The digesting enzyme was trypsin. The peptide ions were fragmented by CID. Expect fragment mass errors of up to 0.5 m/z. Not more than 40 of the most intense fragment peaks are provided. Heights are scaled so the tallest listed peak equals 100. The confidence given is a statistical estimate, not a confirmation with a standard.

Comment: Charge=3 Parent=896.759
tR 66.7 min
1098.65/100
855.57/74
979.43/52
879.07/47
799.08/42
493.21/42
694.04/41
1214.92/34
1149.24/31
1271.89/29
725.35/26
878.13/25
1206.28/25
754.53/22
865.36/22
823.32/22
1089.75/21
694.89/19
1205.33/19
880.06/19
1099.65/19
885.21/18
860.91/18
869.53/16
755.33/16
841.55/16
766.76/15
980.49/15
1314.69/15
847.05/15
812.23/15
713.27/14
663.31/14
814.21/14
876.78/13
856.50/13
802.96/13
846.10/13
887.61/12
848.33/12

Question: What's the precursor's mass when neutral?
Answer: Applying (m/z − 1.00728) × 3 yields 2687.255 Da.

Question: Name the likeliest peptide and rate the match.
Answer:
- LLHEC[Carbamidomethyl]GLPAEDVDFINSDGITMNK [0.99]

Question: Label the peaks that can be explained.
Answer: 493.21 -> y4+ or b4+, 663.31 -> y6+, 725.35 -> b13++, 799.08 -> b14++, 823.32 -> b7+, 848.33 -> y8-NH3+, 855.57 -> b15++, 865.36 -> y8+, 885.21 -> y16++, 979.43 -> y9+, 980.49 -> y9+ iso1, 1098.65 -> y20++ or b20++, 1149.24 -> b21++, 1214.92 -> b22++, 1271.89 -> b23++

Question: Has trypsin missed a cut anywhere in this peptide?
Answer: Zero.

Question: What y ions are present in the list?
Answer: y6, y8, y9 and y16.

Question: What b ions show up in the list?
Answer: b7, b13, b14, b15, b21, b22 and b23.